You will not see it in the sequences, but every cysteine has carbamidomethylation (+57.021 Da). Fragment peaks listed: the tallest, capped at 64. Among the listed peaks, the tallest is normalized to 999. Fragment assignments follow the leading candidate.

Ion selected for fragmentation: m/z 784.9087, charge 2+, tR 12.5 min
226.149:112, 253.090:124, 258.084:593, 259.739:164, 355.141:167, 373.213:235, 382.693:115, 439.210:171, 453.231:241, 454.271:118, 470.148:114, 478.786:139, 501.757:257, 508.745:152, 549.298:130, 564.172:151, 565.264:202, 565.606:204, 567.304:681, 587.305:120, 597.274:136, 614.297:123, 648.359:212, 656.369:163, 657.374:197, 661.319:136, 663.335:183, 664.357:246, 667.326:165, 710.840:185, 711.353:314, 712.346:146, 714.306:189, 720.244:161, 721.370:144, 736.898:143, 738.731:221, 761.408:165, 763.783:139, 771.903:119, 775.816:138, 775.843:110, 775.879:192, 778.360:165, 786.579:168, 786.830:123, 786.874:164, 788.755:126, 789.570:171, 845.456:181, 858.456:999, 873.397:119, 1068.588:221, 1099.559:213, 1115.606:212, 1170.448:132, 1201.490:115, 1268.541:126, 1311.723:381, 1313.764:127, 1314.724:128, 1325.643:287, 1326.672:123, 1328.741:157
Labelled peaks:
567.304 y5
664.357 y6
761.408 y7
858.456 y8
1115.606 y10
1311.723 y12
656.369 y12(2+)
258.084 b2
355.141 b3
711.353 b6
453.231 b8(2+)
501.757 b9(2+)
1099.559 b10
1325.643 b12
663.335 b12(2+)
549.298 y5-18
454.271 PVTR internal
Peptide: PCPVTRPPPPPEPK [99%]
Mods: only the fixed ones
Precursor mass error: -9.7 ppm
Bond coverage: 9 of 13
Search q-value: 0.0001
Cleavage: one end was not made by the enzyme
Residues the ladder does not order: P1-C2, T5-R6, P11-E12, P13-K14

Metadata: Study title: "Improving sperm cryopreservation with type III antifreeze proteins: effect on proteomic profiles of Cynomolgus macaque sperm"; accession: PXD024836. Conditions of this sample: organism: Macaca fascicularis; material: sperm. The digesting enzyme was trypsin. Acquisition was done on timsTOF Pro.